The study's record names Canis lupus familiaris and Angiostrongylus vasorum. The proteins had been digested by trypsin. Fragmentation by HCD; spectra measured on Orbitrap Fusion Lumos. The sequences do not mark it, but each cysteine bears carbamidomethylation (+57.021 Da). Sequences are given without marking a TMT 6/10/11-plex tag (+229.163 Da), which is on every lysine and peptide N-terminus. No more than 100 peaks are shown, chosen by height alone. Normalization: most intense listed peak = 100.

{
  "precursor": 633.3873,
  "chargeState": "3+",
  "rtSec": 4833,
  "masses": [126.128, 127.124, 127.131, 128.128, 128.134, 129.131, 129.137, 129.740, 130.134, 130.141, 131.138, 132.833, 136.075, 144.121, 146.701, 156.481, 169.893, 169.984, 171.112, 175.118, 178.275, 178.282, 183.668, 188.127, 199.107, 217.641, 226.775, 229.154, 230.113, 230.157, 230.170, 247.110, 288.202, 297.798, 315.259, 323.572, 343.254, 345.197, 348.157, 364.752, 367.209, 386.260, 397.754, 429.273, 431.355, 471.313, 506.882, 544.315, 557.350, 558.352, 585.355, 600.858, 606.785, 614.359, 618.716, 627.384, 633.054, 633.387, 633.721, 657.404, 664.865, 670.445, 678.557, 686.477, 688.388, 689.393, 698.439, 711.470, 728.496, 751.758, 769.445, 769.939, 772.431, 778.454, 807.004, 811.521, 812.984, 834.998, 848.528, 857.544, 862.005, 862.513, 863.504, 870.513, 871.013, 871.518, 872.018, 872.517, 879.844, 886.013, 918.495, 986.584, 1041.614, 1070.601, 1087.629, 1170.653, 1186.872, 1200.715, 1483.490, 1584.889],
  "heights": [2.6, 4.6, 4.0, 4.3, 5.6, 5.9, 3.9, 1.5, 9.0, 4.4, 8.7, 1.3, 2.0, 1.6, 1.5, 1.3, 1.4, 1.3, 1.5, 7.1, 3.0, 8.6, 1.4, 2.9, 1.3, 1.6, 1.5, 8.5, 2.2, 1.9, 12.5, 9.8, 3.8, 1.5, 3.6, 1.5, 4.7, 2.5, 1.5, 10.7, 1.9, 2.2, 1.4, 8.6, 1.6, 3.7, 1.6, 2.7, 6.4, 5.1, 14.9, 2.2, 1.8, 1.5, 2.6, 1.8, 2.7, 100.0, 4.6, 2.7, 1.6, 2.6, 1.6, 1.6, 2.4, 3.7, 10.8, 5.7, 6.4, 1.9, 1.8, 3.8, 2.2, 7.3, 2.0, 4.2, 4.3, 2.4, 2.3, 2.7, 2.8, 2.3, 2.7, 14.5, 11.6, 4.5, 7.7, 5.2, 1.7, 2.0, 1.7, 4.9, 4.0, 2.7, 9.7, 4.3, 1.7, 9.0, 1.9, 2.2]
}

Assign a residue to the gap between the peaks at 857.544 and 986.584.
The gap comes to 129.040. The residue that fits is glutamate (E), residue mass 129.043.

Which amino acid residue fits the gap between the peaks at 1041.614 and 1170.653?
The separation is 129.039, consistent with glutamate (E) at residue mass 129.043.

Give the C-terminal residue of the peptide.
R, that is, arginine.

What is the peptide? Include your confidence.
IQNILTEEPKVR, 99%

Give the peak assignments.
175.12 is y1, 728.50 is y4, 364.75 is y4++, 857.54 is y5, 429.27 is y5++, 986.58 is y6, 1087.63 is y7, 544.32 is y7++, 1200.72 is y8, 600.86 is y8++, 657.40 is y9++, 778.45 is y11++, 343.25 is b1, 471.31 is b2, 585.36 is b3, 698.44 is b4, 811.52 is b5, 1041.61 is b7, 1170.65 is b8, 812.98 is b10++, 711.47 is y4-NH3, 1070.60 is y7-NH3, 769.45 is y11-H2O++, 769.94 is y11-NH3++, 315.26 is a1, 670.45 is a4, 627.38 is p-H2O+++, 633.39 is p+++, 230.17 is tag ion, 126.13 is reporter, 127.12 is reporter, 127.13 is reporter, 128.13 is reporter, 128.13 is reporter, 129.13 is reporter, 129.14 is reporter, 130.13 is reporter, 130.14 is reporter, 131.14 is reporter, 633.72 is p+++ 13C